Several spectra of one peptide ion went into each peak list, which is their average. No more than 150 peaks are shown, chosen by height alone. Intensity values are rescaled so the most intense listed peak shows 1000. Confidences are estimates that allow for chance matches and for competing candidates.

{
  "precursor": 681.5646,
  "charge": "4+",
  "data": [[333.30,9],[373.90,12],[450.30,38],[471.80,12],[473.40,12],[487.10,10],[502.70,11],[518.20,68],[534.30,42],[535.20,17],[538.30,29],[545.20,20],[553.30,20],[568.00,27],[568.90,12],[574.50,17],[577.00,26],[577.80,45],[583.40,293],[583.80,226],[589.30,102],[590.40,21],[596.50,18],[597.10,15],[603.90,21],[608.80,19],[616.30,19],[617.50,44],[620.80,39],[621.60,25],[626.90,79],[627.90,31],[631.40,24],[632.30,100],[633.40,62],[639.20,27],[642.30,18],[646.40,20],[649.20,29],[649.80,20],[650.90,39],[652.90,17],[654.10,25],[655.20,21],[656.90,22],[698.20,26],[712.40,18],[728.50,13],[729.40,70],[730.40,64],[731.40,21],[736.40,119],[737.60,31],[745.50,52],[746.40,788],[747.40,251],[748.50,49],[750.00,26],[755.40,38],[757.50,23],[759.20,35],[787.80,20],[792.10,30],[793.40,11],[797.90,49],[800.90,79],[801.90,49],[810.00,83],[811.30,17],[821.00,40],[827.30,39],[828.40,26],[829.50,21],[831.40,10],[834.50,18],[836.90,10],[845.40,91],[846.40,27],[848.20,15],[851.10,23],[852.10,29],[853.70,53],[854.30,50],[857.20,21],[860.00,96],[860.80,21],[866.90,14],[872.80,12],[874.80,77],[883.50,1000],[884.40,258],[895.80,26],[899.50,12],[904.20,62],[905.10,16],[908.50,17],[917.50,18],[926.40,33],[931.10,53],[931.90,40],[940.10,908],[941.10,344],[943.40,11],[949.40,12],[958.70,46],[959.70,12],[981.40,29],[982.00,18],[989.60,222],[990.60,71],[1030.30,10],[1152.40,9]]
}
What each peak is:
518.20 y5
746.40 y7 +NN
845.40 y8 +V
810.00 b14^2
883.50 b15^2 +M(+15.99)
589.30 b15^3
940.10 b16^2 +L
989.60 b17^2 +V
736.40 b19^3 +NN
860.00 b23^3
583.40 b15-18^3
632.30 y6 or b5
747.40 y7+i
Peptide candidates: {"HSEDYITAYAHNDTM(+15.99)LVNNGQSVK": "near certain"}
Chemical formula: C115H175N33O42S; Matched intensity: 54%; Cleavages seen: 6 of 23; From protein: Uncharacterized lipoprotein YgeR (ygeR, Q46798); Species: Escherichia coli; Residues the ladder does not order: H1-T14, G20-V23

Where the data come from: Source species: Escherichia coli. Fragmentation used: CID. MS2 resolution: low (0.5 m/z tolerance).